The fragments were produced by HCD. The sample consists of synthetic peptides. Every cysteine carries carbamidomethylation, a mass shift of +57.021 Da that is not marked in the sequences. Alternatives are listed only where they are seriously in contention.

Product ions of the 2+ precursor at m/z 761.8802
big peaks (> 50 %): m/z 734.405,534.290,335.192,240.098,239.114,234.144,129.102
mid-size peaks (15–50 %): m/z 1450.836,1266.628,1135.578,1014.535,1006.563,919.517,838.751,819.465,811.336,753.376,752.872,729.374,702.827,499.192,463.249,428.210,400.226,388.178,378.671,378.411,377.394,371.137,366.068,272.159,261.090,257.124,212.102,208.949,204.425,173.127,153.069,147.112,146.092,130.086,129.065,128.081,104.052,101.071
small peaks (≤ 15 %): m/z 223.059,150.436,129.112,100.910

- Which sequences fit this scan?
  QQMESGKSLAQTSK
P(correct): 0.99
Runners-up: none found

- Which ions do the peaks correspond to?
  147.112 [y1], 234.144 [y2], 335.192 [y3], 463.249 [y4], 534.290 [y5], 734.405 [y7], 919.517 [y9], 1266.628 [y12], 257.124 [b2], 129.102 [y1-H2O], 130.086 [y1-NH3], 239.114 [b2-H2O], 240.098 [b2-NH3], 371.137 [b3-NH3], 499.192 [b4-H2O], 101.071 [a1], 752.872 [prec-H2O++], 261.090 [int(ME)], 272.159 [int(SLA)], 104.052 [Imm-M], 753.376 [prec-H2O++ isotope]